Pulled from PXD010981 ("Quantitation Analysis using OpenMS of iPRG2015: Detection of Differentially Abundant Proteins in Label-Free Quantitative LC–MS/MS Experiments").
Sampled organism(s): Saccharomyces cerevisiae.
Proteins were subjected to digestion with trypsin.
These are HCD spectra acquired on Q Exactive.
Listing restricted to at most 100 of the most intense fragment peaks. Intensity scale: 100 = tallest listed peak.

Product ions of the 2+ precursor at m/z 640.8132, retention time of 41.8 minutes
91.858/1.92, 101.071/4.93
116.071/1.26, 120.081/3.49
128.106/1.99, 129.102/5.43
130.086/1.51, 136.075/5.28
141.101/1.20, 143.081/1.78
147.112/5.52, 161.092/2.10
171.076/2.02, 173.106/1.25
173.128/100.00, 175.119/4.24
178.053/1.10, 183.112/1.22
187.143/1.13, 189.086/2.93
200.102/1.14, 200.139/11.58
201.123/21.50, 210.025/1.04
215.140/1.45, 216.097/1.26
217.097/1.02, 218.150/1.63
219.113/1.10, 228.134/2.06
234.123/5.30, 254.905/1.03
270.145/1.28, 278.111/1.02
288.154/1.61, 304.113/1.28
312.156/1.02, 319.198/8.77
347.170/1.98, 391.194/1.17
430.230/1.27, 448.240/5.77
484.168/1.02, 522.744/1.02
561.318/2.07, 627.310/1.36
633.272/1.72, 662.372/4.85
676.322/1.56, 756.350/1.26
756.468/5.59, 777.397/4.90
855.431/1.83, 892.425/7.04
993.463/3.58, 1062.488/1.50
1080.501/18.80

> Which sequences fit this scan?
SISTDDTLETAK
Match probability: 99%

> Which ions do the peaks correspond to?
173.128: a2, 201.123: b2, 1080.501: y10, 200.139: y2-H2O, 319.198: y3, 892.425: y8, 448.240: y4, 147.112: y1, 129.102: y1-H2O, 777.397: y7, 662.372: y6, 993.463: y9, 189.086: internal-ST, 161.092: internal-ST-CO, 561.318: y5, 171.076: internal-ST-H2O, 218.150: y2, 288.154: b3, 130.086: y1-NH3, 1062.488: y10-H2O, 215.140: internal-TL, 270.145: b3-H2O, 304.113: internal-STD, 430.230: y4-H2O, 183.112: b2-H2O, 187.143: internal-TL-CO